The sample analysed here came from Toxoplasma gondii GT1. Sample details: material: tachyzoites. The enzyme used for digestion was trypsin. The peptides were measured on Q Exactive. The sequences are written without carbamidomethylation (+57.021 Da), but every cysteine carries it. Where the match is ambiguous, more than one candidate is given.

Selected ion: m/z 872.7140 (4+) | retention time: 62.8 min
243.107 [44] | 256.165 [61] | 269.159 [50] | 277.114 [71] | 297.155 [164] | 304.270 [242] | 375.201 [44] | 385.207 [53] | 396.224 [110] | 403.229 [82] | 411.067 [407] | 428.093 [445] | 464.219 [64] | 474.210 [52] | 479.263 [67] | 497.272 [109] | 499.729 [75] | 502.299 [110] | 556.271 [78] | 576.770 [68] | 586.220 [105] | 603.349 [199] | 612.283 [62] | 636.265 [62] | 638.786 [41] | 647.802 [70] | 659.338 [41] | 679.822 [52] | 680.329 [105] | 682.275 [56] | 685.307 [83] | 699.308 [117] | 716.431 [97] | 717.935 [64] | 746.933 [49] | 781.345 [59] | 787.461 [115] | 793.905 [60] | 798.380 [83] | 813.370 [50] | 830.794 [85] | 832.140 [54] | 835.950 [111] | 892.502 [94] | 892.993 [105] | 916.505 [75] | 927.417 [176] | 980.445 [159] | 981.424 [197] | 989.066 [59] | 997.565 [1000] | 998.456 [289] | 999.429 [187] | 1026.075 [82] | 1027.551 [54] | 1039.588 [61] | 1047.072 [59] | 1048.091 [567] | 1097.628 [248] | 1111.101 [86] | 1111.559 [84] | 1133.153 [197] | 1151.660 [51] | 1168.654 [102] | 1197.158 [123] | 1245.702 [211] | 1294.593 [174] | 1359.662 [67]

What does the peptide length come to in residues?
The peptide is 35 residues long.

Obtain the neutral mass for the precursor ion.
Evaluating 4 × (m/z − 1.00728) gives 3486.827 Da.

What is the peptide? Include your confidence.
AALEDGQQGGAPGAAVTPLLGVRDDVLEALTVLDR [99%]

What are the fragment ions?
243.107 = int QGG; 256.165 = b3; 297.155 = int APGA; 385.207 = b4; 396.224 = int PGAAV; 403.229 = y3; 497.272 = int PGAAVT; 502.299 = y4; 603.349 = y5; 685.307 = b7; 716.431 = y6; 787.461 = y7; 813.370 = b8; 830.794 = y24(3+); 835.950 = y15(2+); 892.502 = y16(2+); 916.505 = y8; 927.417 = b10; 980.445 = b11-18; 981.424 = b11-17; 989.066 = y18-17(2+); 997.565 = y18(2+); 998.456 = b11; 1039.588 = y19-17(2+); 1048.091 = y19(2+); 1097.628 = y20(2+); 1133.153 = y21(2+); 1168.654 = y22(2+); 1197.158 = y23(2+); 1245.702 = y24(2+); 1294.593 = b15

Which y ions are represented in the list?
y3, y4, y5, y6, y7, y8, y15, y16, y18, y19, y20, y21, y22, y23 and y24.

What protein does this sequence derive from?
Transcription elongation factor A TFIIS (TGGT1_293670, A0A125YM37), residues 86 to 120.

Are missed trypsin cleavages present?
Missed after R23; count 1.

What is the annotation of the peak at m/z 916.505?
m/z 916.505 represents y8, namely the last 8 residues (EALTVLDR), charge 1+.